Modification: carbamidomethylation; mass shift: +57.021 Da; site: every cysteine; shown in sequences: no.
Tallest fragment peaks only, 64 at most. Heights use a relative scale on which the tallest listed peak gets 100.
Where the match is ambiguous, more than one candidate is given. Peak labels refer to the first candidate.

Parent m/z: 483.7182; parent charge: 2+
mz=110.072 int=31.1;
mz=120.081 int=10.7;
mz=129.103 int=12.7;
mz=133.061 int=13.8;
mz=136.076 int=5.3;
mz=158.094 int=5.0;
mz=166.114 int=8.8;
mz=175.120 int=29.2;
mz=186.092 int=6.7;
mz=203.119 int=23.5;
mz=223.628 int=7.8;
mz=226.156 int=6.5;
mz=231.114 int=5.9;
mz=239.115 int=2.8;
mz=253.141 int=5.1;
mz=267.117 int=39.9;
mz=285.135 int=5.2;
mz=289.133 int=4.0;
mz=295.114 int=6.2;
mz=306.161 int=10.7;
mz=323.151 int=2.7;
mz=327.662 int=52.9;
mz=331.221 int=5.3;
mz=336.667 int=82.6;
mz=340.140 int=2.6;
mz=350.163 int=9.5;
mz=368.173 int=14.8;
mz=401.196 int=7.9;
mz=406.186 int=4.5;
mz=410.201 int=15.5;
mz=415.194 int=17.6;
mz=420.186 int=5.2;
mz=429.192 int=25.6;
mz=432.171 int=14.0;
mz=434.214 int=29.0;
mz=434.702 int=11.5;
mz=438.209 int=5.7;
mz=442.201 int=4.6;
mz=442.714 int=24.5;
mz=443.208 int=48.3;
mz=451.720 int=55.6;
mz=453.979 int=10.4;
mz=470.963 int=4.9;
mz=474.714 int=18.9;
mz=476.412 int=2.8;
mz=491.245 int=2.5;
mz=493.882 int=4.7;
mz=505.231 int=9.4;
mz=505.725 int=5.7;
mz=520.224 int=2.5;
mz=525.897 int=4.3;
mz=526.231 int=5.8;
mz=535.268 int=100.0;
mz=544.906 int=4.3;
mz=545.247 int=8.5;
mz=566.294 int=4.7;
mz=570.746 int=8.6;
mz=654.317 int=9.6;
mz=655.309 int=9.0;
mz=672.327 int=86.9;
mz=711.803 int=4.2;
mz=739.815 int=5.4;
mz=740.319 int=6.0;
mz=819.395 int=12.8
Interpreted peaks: 175.120 (y1 +R); 306.161 (y2 +M); 535.268 (y4 +TQ); 672.327 (y5 +H); 336.667 (y5++); 819.395 (y6 +F); 410.201 (y6++); 295.114 (b2 +M(ox)F); 432.171 (b3 +H); 158.094 (y1-NH3); 289.133 (y2-NH3); 654.317 (y5-H2O); 327.662 (y5-H2O++); 401.196 (y6-H2O++); 231.114 (b2-CH4SO); 368.173 (b3-CH4SO); 451.720 (parent-CH4SO++); 474.714 (parent-H2O++); 239.115 (int HT); 285.135 (int FH); 110.072 (H immonium); 120.081 (F immonium)
Peptide call: M(ox)FHTQMR, probability 99%
PTMs: oxidation on M1; Molecular formula: C40H63N13O11S2; Intensity explained: 57%; Bond coverage: 5 of 6; Source protein: Histone-lysine N-methyltransferase SMYD1 (SMYD1, Q8NB12); Residues: 227-233; Taxon: Homo sapiens; Residues whose order the peaks leave open: T4-Q5

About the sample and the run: The sample comes from Homo sapiens. MS/MS fragmentation: HCD.